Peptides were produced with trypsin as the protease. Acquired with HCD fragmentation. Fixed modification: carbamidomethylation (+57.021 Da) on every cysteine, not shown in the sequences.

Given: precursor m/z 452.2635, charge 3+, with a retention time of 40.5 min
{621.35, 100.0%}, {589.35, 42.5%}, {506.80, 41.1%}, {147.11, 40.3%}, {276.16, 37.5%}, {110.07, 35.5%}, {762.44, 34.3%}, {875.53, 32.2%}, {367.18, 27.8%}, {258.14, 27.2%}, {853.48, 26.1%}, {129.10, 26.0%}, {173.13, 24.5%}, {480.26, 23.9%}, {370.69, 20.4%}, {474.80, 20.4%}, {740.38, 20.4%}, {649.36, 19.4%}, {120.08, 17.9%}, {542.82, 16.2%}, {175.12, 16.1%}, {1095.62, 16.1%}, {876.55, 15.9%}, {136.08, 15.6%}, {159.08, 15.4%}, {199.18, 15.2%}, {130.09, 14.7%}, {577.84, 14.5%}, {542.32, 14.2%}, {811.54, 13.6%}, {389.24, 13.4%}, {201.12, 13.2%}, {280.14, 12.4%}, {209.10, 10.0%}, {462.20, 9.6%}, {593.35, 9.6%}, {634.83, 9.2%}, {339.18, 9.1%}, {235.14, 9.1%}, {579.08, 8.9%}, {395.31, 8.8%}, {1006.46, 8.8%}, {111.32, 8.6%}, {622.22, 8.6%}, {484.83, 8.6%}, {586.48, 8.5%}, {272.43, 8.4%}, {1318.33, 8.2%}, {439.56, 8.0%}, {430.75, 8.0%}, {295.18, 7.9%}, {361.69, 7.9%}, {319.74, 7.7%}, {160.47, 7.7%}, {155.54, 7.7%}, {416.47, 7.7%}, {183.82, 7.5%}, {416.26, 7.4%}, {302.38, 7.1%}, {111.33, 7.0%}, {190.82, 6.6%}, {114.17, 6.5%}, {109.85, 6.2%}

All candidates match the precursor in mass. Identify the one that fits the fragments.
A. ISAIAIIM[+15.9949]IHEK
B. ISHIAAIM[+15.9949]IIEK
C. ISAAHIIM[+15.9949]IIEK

C - ISAAHIIM[+15.9949]IIEK.

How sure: very strong
Fragment annotation:
y1 +K: 147.11
y2 +E: 276.16
y3 +I: 389.24
y5 +M[+15.9949]I: 649.36
y6 +I: 762.44
y7 +I: 875.53
y8++ +H: 506.80
y9++ +A: 542.32
y10++ +A: 577.84
y11++ +S: 621.35
b2 +IS: 201.12
b5 +AAH: 480.26
b6 +I: 593.35
y1-H2O: 129.10
y1-NH3: 130.09
y2-H2O: 258.14
y8-CH4SO++: 474.80
y11-CH4SO++: 589.35
a2: 173.13
internal SA: 159.08
internal AH: 209.10
internal AAH: 280.14
internal SAAH: 367.18
immonium H: 110.07
y9++ isotope: 542.82